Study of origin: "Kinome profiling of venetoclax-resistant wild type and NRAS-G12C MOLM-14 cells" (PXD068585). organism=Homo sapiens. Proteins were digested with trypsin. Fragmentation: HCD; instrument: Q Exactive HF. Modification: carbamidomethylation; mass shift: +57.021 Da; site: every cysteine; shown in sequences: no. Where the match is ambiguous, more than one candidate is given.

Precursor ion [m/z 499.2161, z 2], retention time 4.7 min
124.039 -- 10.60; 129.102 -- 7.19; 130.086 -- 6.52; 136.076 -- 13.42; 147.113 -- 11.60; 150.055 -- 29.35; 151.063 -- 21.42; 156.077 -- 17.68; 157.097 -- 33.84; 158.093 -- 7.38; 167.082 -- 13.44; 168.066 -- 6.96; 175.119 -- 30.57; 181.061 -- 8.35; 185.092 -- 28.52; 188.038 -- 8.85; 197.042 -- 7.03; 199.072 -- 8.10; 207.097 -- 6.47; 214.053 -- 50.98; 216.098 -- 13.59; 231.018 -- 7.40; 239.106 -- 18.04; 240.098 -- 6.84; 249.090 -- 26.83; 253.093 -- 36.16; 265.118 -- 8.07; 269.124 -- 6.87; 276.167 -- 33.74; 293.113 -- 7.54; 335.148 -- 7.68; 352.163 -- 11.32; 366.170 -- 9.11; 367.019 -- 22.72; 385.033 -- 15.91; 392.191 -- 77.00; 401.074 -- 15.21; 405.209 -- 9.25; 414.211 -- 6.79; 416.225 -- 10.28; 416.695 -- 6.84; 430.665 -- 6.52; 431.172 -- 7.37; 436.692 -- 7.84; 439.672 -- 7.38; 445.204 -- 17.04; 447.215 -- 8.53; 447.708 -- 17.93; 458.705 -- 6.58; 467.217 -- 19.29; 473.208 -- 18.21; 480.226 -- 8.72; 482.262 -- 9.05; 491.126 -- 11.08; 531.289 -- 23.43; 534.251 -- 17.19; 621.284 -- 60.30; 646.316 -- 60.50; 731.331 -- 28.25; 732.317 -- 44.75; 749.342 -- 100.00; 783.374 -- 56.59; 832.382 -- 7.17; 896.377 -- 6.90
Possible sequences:
1. TM[+15.9949]QSEETR (confidence 0.99)
Mods: oxidation on M2; Formula: C37H64N12O18S; Precursor mass error: -0.6 ppm; Intensity explained: 35%; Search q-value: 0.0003; Protein match: Calcium/calmodulin-dependent protein kinase type II subunit delta (CAMK2D, Q13557); Position in protein: 446-453; Species: Homo sapiens; Precursor neutral mass: 996.418 Da
Assignments:
124.039 -- 10.60 (unknown); 129.102 -- 7.19 (unknown); 130.086 -- 6.52 (unknown); 136.076 -- 13.42 (unknown); 147.113 -- 11.60 (unknown); 150.055 -- 29.35 (unknown); 151.063 -- 21.42 (unknown); 156.077 -- 17.68 (unknown); 157.097 -- 33.84 (unknown); 158.093 -- 7.38 (y1-NH3); 167.082 -- 13.44 (unknown); 168.066 -- 6.96 (unknown); 175.119 -- 30.57 (y1); 181.061 -- 8.35 (unknown); 185.092 -- 28.52 (b2-CH4SO); 188.038 -- 8.85 (unknown); 197.042 -- 7.03 (unknown); 199.072 -- 8.10 (unknown); 207.097 -- 6.47 (unknown); 214.053 -- 50.98 (unknown); 216.098 -- 13.59 (unknown); 231.018 -- 7.40 (unknown); 239.106 -- 18.04 (unknown); 240.098 -- 6.84 (unknown); 249.090 -- 26.83 (b2); 253.093 -- 36.16 (unknown); 265.118 -- 8.07 (unknown); 269.124 -- 6.87 (unknown); 276.167 -- 33.74 (y2); 293.113 -- 7.54 (unknown); 335.148 -- 7.68 (unknown); 352.163 -- 11.32 (unknown); 366.170 -- 9.11 (y6-H2O^2); 367.019 -- 22.72 (unknown); 385.033 -- 15.91 (unknown); 392.191 -- 77.00 (unknown); 401.074 -- 15.21 (unknown); 405.209 -- 9.25 (y3); 414.211 -- 6.79 (unknown); 416.225 -- 10.28 (unknown); 416.695 -- 6.84 (unknown); 430.665 -- 6.52 (unknown); 431.172 -- 7.37 (unknown); 436.692 -- 7.84 (unknown); 439.672 -- 7.38 (unknown); 445.204 -- 17.04 (unknown); 447.215 -- 8.53 (unknown); 447.708 -- 17.93 (unknown); 458.705 -- 6.58 (unknown); 467.217 -- 19.29 (p-CH4SO^2); 473.208 -- 18.21 (unknown); 480.226 -- 8.72 (unknown); 482.262 -- 9.05 (unknown); 491.126 -- 11.08 (unknown); 531.289 -- 23.43 (unknown); 534.251 -- 17.19 (y4); 621.284 -- 60.30 (y5); 646.316 -- 60.50 (unknown); 731.331 -- 28.25 (y6-H2O); 732.317 -- 44.75 (y6-NH3); 749.342 -- 100.00 (y6); 783.374 -- 56.59 (unknown); 832.382 -- 7.17 (y7-CH4SO); 896.377 -- 6.90 (y7)